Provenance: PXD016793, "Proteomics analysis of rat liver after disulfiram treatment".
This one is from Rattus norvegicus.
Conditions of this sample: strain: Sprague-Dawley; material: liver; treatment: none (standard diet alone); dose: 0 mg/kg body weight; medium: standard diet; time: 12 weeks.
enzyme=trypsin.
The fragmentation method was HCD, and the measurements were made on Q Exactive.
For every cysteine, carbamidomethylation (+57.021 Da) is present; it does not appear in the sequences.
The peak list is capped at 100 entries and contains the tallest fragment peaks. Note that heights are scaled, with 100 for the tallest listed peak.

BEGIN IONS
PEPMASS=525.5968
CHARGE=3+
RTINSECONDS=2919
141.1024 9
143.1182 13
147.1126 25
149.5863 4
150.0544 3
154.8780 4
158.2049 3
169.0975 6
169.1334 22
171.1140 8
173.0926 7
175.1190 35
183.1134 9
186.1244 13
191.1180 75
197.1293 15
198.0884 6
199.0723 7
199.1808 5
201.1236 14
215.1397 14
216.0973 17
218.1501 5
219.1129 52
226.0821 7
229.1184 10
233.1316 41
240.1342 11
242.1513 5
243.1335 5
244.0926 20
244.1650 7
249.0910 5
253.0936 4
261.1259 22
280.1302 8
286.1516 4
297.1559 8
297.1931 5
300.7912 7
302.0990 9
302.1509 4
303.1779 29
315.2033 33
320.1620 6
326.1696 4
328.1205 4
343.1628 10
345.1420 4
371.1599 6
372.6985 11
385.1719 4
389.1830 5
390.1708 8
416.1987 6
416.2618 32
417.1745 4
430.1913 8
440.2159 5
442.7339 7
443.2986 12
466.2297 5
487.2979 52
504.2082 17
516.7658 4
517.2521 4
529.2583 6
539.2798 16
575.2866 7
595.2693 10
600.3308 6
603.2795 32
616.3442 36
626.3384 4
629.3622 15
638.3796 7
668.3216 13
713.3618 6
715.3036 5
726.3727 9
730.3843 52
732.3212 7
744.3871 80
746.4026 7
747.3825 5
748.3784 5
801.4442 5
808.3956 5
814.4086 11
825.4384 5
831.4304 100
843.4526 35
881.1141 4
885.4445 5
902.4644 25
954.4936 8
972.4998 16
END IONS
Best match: M(ox)LENVEVN(deam)GEKPAK
Confidence: confident
Precursor mass error: +1.8 ppm | Matched intensity: 36% | Bonds covered: 11 of 13 | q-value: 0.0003 | Measured neutral mass: 1573.769 Da
Marked peaks:
y7	744.39
a2	233.13
y8	843.45
y3	315.20
b5	603.28
y1	147.11
b2	261.13
b4	504.21
y9	972.50
b5-CH4SO	539.28
y6	629.36
b2-CH4SO	197.13
y2-NH3	201.12
b6-CH4SO	668.32
y4	443.30
y7++	372.70
int. ENV	343.16
y7-H2O	726.37
int. N(deam)GE	302.10
y9-H2O	954.49
b3	390.17
int. N(deam)GEK	430.19
a5	575.29
b6	732.32
y2	218.15
b6-NH3	715.30
y3-H2O	297.19
b4-CH4SO	440.22
y8-H2O	825.44
b3-CH4SO	326.17